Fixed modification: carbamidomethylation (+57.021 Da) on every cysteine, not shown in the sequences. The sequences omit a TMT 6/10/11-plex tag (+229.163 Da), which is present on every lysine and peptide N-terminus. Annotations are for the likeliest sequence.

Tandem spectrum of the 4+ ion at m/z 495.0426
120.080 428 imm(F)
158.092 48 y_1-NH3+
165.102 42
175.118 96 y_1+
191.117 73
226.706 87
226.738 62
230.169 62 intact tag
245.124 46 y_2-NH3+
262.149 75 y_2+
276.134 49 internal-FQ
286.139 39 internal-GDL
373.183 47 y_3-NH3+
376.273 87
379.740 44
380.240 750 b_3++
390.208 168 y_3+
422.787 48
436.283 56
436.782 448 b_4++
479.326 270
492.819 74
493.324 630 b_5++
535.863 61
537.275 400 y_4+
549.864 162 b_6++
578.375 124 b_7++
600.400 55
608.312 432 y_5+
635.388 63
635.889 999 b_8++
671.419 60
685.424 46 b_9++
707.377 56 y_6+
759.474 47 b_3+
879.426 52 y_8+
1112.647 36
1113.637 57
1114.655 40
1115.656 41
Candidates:
- KGDLLLGDVAFQSR (99%)
PTMs: only the fixed ones; Chemical formula: C83[13C]8H151N21[15N]2O25; Calculated monoisotopic mass: 1976.1461 Da; Explained intensity: 81%; Cleavages seen: 11 of 13; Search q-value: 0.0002; Precursor neutral mass: 1976.141 Da

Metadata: Taxon: Arabidopsis thaliana. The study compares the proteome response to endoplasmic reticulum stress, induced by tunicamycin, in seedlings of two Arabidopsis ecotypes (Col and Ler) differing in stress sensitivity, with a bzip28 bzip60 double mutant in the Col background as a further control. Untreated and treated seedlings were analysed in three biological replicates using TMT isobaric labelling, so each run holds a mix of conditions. Proteins were proteolysed with trypsin. Acquisition details: instrument Q Exactive, fragmentation HCD.